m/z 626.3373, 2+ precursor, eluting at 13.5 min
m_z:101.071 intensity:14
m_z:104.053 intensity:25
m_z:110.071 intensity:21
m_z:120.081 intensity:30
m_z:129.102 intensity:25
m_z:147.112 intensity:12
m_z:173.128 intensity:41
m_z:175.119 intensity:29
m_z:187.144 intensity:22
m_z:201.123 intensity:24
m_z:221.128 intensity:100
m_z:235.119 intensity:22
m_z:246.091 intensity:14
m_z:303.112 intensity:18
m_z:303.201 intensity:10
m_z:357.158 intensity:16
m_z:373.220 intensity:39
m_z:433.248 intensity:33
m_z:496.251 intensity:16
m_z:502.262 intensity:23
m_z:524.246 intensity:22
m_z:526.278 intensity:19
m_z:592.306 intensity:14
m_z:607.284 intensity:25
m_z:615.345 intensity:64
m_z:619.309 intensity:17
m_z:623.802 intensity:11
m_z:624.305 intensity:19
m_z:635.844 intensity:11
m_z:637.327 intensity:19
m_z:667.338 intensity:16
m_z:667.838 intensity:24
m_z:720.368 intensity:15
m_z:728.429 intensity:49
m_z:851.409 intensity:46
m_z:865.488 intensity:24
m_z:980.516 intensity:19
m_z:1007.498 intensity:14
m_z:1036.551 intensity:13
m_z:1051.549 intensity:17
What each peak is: y5 at 615.345 | y6 at 728.429 | a2 at 173.128 | y3 at 373.220 | y7^2+ at 433.248 | y1 at 175.119 | b2 at 201.123 | y7 at 865.488 | y4 at 502.262 | b5 at 524.246 | imm. H at 110.071 | y8 at 980.516 | b6 at 637.327 | y9^2+ at 526.278 | y9 at 1051.549 | a5 at 496.251
Best match: SLADHLLEPTR
Conf.: 0.99
PTMs: none | Molecular formula: C54H90N16O18 | Calculated mass: 1250.6619 Da | Explained intensity: 46% | Bond coverage: 8 of 10 | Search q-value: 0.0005 | Observed mass: 1250.660 Da | Order not fixed by the main ion series: S1-L2, P9-T10

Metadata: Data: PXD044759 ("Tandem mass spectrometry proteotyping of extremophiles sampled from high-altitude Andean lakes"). Recorded for this sample: organism: unclassified Chromatiaceae bacterium; strain: isolate SS13; material: cells. Digested with trypsin. The instrument in this experiment was Q Exactive HF.